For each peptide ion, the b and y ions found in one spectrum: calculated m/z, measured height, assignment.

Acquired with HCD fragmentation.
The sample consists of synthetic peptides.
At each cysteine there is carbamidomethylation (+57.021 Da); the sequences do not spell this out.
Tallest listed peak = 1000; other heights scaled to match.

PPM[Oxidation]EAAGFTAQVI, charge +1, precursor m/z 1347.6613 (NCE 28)
342.148; 240 = b3
471.191; 480 = b4
542.228; 660 = b5
613.265; 800 = b6
670.286; 260 = b7
817.355; 710 = b8
877.478; 90 = y9
918.403; 460 = b9
989.440; 480 = b10
1117.498; 800 = b11
1153.556; 110 = y11
1216.567; 1000 = b12
1250.609; 300 = y12

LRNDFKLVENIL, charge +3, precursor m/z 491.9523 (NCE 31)
132.102; 810 = y1
245.186; 70 = y2
270.192; 50 = b2
384.235; 30 = b3
387.716; 60 = b6(2+)
444.259; 190 = b7(2+)
493.793; 270 = b8(2+)
499.262; 290 = b4
558.314; 310 = b9(2+)
615.336; 1000 = b10(2+)
646.331; 310 = b5
671.878; 230 = b11(2+)
774.426; 160 = b6
887.510; 90 = b7
986.578; 70 = b8
1115.621; 40 = b9